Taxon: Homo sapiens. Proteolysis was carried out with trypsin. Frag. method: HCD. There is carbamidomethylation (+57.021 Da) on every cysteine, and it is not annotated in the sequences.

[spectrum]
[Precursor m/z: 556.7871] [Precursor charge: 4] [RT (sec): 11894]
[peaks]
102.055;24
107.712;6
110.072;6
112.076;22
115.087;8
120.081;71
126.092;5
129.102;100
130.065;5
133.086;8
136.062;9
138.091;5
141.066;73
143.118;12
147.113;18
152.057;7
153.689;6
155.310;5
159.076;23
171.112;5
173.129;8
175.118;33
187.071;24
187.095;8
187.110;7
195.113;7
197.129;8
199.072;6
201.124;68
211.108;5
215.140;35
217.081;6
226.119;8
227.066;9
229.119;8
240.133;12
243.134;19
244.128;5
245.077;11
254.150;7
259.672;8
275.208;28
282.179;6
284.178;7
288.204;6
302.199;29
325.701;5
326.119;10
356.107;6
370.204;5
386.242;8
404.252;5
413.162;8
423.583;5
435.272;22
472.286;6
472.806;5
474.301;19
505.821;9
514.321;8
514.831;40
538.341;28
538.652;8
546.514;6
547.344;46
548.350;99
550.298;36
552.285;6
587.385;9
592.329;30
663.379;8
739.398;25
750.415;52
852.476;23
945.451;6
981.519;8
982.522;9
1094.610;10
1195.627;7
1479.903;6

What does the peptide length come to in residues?
19 residues long.

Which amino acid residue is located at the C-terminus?
K = lysine.

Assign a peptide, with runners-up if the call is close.
  ADIEDELDKTIELFSTEKK, probability 99%

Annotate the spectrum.
129.102 is y1-H2O | 120.081 is Imm-F | 592.329 is y5 | 275.208 is y2 | 739.398 is y6 | 187.071 is b2 | 102.055 is Imm-E | 159.076 is a2 | 852.476 is y7 | 147.113 is y1 | 1094.610 is y9 | 982.522 is y8 isotope | 981.519 is y8 | 386.242 is y3-H2O | 552.285 is prec-H2O++++ | 404.252 is y3 | 370.204 is y6++

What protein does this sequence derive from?
Ankyrin repeat domain-containing protein 11 (ANKRD11, Q6UB99), residues 1410 to 1428.

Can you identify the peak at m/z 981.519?
Peak m/z 981.519 -> y8: the last 8 residues (ELFSTEKK), charge 1+.